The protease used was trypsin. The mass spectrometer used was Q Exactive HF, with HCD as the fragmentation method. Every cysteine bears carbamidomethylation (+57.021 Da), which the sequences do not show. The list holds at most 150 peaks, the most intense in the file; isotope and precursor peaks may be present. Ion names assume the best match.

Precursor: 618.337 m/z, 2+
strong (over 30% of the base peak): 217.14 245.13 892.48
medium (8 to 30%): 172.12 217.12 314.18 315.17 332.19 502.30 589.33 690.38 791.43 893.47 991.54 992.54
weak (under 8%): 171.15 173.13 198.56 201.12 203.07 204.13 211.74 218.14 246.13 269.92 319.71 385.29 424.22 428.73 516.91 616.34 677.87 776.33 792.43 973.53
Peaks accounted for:
- 204.13: y2 +GK
- 332.19: y3 +Q
- 502.30: y5 +GI
- 589.33: y6 +S
- 690.38: y7 +T
- 791.43: y8 +T
- 892.48: y9 +T
- 991.54: y10 +V
- 245.13: b2 +MI
- 314.18: y3-18
- 315.17: y3-17
- 973.53: y10-18
- 217.14: a2
- 173.13: internal-VT-28
- 201.12: internal-VT
- 218.14: a2 isotope
- 246.13: b2 isotope
- 792.43: y8 isotope
- 893.47: y9 isotope
- 992.54: y10 isotope
Call: MIVTTTSGIQGK (0.99)
PTMs: none
Share of listed intensity explained: 80%